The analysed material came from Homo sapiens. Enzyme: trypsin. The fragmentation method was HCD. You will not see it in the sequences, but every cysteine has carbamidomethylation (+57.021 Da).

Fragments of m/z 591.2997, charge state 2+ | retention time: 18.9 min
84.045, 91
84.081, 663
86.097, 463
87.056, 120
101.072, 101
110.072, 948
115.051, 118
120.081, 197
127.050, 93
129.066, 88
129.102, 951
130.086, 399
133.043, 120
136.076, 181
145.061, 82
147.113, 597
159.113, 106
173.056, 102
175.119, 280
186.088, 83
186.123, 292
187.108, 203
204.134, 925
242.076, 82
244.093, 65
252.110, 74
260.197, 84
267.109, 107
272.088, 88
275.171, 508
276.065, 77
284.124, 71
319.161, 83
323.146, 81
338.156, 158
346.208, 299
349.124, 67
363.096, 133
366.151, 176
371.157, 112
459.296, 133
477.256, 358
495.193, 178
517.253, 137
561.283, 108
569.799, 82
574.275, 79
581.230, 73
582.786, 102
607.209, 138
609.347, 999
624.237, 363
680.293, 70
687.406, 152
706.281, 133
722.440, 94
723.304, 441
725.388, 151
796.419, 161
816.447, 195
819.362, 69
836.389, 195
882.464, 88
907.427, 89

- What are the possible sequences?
  [Carbamyl]-ANHEEVLAAGK (firm, 99%)

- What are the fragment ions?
  y1-H2O = 129.102, imm H = 110.072, y2 = 204.134, imm K-NH3 = 84.081, y1 = 147.113, y3 = 275.171, imm L/I = 86.097, b6 = 723.304, y1-NH3 = 130.086, b5 = 624.237, y9²⁺ = 477.256, y4 = 346.208, y2-H2O = 186.123, y2-NH3 = 187.108, y8 = 816.447, b7 = 836.389, b4 = 495.193, b3 = 366.151, a3 = 338.156, y7 = 687.406, b5-NH3 = 607.209, y5 = 459.296, b6-NH3 = 706.281, a1 = 87.056, b1 = 115.051, internal HE = 267.109, precursor-NH3²⁺ = 582.786, internal AG-CO = 101.072, imm E-H2O = 84.045, b8 = 907.427, internal AG = 129.066, internal NH = 252.110, b7-NH3 = 819.362, b3-NH3 = 349.124

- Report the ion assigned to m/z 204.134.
  m/z 204.134 is due to y2, that is, the last 2 residues (GK), charge 1+.

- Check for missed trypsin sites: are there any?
  Zero.

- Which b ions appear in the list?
  b1, b3, b4, b5, b6, b7 and b8.